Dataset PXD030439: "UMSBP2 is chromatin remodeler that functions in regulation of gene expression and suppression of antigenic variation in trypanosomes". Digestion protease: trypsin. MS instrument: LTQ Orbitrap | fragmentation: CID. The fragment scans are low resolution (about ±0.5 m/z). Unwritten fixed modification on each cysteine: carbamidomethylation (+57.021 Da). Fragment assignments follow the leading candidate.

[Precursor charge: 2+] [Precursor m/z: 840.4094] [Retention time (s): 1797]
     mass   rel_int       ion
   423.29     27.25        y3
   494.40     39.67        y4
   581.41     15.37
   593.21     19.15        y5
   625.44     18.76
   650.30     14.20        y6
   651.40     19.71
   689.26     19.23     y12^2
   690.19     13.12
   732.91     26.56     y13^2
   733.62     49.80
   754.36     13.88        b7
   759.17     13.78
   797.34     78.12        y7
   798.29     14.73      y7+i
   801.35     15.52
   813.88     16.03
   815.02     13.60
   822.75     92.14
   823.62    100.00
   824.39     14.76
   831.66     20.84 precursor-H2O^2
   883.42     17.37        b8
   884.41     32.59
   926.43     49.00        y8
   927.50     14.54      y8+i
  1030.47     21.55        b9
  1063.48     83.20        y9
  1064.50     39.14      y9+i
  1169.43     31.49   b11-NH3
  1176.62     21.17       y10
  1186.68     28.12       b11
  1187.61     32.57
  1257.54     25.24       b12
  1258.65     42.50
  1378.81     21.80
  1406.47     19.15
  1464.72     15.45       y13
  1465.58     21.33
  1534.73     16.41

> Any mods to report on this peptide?
No, there is none to report.

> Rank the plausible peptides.
1. NTSNSLHEFGVAFEK (prob. 99%)

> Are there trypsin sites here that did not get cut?
None were missed.

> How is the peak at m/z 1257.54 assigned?
m/z 1257.54: b12, the first 12 residues (NTSNSLHEFGVA), charge 1+.

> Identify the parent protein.
Phosphoinositide-binding protein, putative (Tb09.211.4240, Q38D86), residues 222 to 236.